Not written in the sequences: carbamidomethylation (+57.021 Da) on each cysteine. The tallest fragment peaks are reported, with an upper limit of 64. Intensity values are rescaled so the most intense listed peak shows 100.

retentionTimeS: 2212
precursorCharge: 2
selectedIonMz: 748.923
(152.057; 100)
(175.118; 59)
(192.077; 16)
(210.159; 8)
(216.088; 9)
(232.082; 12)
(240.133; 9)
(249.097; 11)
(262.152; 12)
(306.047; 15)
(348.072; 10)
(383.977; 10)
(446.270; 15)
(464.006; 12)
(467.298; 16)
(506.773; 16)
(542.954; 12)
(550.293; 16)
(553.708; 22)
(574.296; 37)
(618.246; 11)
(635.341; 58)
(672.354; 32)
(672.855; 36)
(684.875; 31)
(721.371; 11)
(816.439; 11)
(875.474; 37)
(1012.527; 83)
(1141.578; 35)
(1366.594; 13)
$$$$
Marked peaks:
| m/z | ion |
|---|---|
| 175.118 | y1 +R |
| 446.270 | y4 +SAL |
| 875.474 | y8 |
| 1012.527 | y9 +H |
| 506.773 | y9^2+ |
| 1141.578 | y10 +E |
| 635.341 | y11^2+ +K |
| 684.875 | y12^2+ +V |
| 210.159 | b2-H2O |
| 467.298 | b4-H2O |
Candidate peptides:
1. KVKEHQAMVSALR | secure
Modifications: none
Formula: C64H113N21O18S
Calculated monoisotopic mass: 1495.8293 Da
Explained intensity: 46%
Source protein: Sec translocon accessory complex subunit YajC (yajC, Q5LR10)
Position in protein: 57-69
Organism: Ruegeria pomeroyi
Neutral mass: 1495.831 Da
Order taken from the database: Q6-V9, S10-L12

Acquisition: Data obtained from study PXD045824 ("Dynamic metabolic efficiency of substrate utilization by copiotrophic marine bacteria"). Organisms in this study: Alteromonas macleodii and Ruegeria pomeroyi DSS-3. Recorded for this sample: strain: DSS-3; material: cells; medium: glucose + acetate. The peptides result from digestion with trypsin. The peptides were measured on Orbitrap Fusion.